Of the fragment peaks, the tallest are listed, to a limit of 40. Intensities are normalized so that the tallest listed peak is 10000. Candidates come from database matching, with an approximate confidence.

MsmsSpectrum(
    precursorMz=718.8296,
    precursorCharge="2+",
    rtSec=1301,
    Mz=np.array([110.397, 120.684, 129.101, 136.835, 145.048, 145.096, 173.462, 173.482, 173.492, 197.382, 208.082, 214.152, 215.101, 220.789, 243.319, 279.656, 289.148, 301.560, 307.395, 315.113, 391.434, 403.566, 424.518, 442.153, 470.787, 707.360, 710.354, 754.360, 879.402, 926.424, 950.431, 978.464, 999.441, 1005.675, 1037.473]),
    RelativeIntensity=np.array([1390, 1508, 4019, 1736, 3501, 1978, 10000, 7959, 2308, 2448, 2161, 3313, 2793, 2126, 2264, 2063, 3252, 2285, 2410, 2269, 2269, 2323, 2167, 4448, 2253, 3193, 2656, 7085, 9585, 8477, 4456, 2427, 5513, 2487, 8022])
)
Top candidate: VDGQSAGDATTTEGK
How sure: probable, 90%
Alternatives: none in contention
PTMs: none; Theoretical neutral mass: 1435.6427 Da; Error: +1.4 ppm; Matched intensity: 25%; Precursor neutral mass: 1435.645 Da
Assigned peaks: 707.360 [y7+] | 879.402 [y9+] | 950.431 [y10+] | 1037.473 [y11+] | 215.101 [b2+] | 129.101 [y1-H2O+]

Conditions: The sample was sourced from Labeo rohita. Sample conditions: material: intestine tissue; treatment: vehicle (PBS injection); time: 48 hours post infection. The proteins underwent trypsin digestion. The spectra come from Orbitrap Fusion, and fragmentation was by HCD.